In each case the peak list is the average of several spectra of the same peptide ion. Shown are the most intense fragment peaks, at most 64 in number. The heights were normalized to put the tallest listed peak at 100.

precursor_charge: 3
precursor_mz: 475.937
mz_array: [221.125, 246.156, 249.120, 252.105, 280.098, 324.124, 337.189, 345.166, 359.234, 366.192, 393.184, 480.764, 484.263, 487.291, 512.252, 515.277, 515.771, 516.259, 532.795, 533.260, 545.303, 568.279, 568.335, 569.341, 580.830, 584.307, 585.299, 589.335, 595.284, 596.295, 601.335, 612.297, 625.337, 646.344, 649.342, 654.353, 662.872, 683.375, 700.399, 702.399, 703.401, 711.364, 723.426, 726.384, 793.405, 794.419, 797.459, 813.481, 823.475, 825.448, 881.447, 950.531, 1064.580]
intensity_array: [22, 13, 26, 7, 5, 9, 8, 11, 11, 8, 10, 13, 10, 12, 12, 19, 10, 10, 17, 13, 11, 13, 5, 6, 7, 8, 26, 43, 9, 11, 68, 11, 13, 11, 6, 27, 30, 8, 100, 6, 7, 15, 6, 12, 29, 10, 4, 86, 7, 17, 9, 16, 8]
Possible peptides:
* TFINHLVNQLAR | 0.99
PTMs: none; Cleavages seen: 10 of 11; Order not fixed by the main ion series: A11-R12
Peak identities: 221.125 [a2+], 246.156 [y2+], 249.120 [b2+], 252.105 [internal NH], 359.234 [y3+], 487.291 [y4+], 512.252 [internal FINH], 532.795 [y9++], 580.830 [y10-NH3++], 584.307 [y5-NH3+], 589.335 [y10++], 595.284 [b5-H2O+], 601.335 [y5+], 654.353 [y11-NH3++], 662.872 [y11++], 683.375 [y6-NH3+], 700.399 [y6+], 726.384 [b6+], 797.459 [a7+], 813.481 [y7+], 825.448 [b7+], 950.531 [y8+], 1064.580 [y9+]

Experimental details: This one is from Zea mays. The spectra were recorded with CID fragmentation.